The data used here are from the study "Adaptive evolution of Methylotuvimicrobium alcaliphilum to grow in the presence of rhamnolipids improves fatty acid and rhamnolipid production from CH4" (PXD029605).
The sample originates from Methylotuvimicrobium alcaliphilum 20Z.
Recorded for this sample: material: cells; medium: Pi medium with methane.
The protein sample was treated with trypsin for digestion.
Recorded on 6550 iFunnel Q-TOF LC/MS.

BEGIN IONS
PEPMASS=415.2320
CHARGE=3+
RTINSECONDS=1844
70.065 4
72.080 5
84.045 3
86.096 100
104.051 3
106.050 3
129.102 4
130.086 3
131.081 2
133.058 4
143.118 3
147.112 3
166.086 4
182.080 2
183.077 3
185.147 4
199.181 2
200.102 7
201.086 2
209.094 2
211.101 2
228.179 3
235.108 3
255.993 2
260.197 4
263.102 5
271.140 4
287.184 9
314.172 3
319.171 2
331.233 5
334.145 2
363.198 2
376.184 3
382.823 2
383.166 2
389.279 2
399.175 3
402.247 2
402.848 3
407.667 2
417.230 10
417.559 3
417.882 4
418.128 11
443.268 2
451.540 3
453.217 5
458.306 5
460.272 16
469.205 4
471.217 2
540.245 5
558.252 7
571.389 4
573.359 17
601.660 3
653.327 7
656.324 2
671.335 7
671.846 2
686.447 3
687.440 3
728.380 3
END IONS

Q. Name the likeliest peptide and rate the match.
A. AQAEASLIEAIK (near certain, 99%)

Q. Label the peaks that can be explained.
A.
84.045 → Imm-E-H2O
86.096 → Imm-L/I
129.102 → y_1-H2O
130.086 → y_1-NH3
147.112 → y_1
183.077 → b_2-NH3
200.102 → b_2
201.086 → internal AE
260.197 → y_2
271.140 → b_3
287.184 → y_5^2
314.172 → internal IEA
331.233 → y_3
453.217 → b_5-H2O
460.272 → y_4
471.217 → b_5
540.245 → b_6-H2O
558.252 → b_6
573.359 → y_5
653.327 → b_7-H2O
671.335 → b_7
686.447 → y_6

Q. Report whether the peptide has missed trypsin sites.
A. None were missed.

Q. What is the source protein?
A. Uncharacterized protein (MEALZ_1979, G4T312), residues 107 to 118.

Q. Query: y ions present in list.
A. y1, y2, y3, y4, y5 and y6.